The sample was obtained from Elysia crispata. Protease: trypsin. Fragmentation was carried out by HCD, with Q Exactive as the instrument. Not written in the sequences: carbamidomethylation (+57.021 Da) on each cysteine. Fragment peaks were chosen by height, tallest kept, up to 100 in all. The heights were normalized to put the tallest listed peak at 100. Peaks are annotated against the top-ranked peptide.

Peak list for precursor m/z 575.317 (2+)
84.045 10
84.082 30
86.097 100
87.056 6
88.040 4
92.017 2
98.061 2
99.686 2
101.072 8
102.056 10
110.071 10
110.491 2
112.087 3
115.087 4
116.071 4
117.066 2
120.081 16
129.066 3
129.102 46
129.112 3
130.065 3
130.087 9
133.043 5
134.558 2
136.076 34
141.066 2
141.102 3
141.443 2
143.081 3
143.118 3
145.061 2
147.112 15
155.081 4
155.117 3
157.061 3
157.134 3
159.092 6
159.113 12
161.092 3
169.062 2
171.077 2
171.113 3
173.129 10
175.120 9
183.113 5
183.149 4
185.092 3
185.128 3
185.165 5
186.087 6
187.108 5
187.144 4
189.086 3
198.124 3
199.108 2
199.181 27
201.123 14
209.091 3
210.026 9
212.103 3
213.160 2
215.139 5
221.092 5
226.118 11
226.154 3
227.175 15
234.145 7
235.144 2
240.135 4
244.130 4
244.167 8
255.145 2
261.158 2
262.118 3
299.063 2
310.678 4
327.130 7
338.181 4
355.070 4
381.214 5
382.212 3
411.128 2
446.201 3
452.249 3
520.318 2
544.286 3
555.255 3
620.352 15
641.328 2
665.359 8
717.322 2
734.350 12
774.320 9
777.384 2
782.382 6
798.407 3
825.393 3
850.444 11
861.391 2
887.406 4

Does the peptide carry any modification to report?
None to report.

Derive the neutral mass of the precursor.
Take the m/z, subtract 1.00728, multiply what remains by 2, and you get 1148.619 Da.

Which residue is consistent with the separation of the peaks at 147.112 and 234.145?
That is a gap of 87.033, so it matches serine (S) (residue mass 87.032).

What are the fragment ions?
147.112  y1
234.145  y2
381.214  y3
452.249  y4
665.359  y6
850.444  y8
201.123  b2
129.102  y1-H2O
130.087  y1-NH3
183.113  b2-H2O
173.129  a2
226.118  SVG-H2O internal
244.130  SVG internal
84.045  imm. Q-NH3
84.082  imm. K-NH3
86.097  imm. L/I
87.056  imm. N
101.072  imm. Q
120.081  imm. F

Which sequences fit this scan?
LSVGQNVAFSK
Est. probability: 0.99

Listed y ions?
y1, y2, y3, y4, y6 and y8.

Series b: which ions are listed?
b2.

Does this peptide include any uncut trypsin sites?
No, none.